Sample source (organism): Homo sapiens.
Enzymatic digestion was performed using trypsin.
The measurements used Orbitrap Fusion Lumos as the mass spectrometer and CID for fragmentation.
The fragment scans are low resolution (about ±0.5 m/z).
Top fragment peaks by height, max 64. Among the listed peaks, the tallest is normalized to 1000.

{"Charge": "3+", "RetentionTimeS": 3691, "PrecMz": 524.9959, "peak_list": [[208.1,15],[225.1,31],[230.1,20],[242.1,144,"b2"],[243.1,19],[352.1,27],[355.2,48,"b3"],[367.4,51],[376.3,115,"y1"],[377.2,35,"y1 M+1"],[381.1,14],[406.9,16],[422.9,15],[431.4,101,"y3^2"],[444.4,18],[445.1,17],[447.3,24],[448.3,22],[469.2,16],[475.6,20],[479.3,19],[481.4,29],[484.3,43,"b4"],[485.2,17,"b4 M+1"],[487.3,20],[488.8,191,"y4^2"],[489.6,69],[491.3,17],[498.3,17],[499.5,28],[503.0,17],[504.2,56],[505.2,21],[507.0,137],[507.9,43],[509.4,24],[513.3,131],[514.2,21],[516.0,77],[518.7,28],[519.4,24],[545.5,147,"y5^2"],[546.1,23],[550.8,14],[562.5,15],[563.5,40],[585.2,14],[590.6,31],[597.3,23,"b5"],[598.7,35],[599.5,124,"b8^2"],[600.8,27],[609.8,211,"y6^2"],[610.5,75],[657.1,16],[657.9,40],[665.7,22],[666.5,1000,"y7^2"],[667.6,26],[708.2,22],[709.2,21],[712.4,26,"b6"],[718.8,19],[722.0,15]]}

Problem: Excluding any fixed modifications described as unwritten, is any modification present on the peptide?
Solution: Yes. Modification(s): a TMT 6/10/11-plex tag on K8 and a TMT 6/10/11-plex tag on K9.

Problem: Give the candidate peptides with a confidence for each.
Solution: LQLEIDQK(+229.16)K(+229.16) (99%)

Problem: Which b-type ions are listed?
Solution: b2, b3, b4, b5, b6 and b8.

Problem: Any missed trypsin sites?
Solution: The enzyme failed to cut after K8, giving a count of 1.